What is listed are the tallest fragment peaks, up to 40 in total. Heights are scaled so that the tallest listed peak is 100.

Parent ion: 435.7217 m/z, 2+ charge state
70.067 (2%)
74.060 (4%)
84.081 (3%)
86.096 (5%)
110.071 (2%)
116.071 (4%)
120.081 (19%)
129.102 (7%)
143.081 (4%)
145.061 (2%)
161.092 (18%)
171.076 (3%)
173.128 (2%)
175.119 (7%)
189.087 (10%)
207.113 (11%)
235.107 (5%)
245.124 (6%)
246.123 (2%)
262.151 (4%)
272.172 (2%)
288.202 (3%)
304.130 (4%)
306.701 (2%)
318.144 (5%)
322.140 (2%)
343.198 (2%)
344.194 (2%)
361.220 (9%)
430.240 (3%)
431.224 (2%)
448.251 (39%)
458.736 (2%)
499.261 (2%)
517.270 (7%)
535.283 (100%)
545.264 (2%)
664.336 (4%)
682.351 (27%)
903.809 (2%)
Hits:
1. TSFSSVSR, 99%
Molecular formula: C36H59N11O14; Calculated monoisotopic mass: 869.4243 Da; Precursor mass error: +5.2 ppm; Share of listed intensity explained: 85%; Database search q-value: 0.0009; From protein: Keratin, type II cytoskeletal 5 (Krt5, Q922U2); Residues: 30-37; Protein's organism: Mus musculus; Observed mass: 869.429 Da; Stretches of unproven order: T1-S2
Peak assignments: 175.119 -> y1; 262.151 -> y2; 361.220 -> y3; 448.251 -> y4; 535.283 -> y5; 682.351 -> y6; 189.087 -> b2; 245.124 -> y2-NH3; 344.194 -> y3-NH3; 430.240 -> y4-H2O; 431.224 -> y4-NH3; 517.270 -> y5-H2O; 664.336 -> y6-H2O; 171.076 -> b2-H2O; 318.144 -> b3-H2O; 74.060 -> a1; 161.092 -> a2; 207.113 -> internal SF-CO; 235.107 -> internal SF; 304.130 -> internal SFS-H2O; 322.140 -> internal SFS; 120.081 -> immonium F

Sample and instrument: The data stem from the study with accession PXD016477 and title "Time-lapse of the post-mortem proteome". Sampled organism(s): Mus musculus. The protease here was trypsin. Acquisition was done on Q Exactive.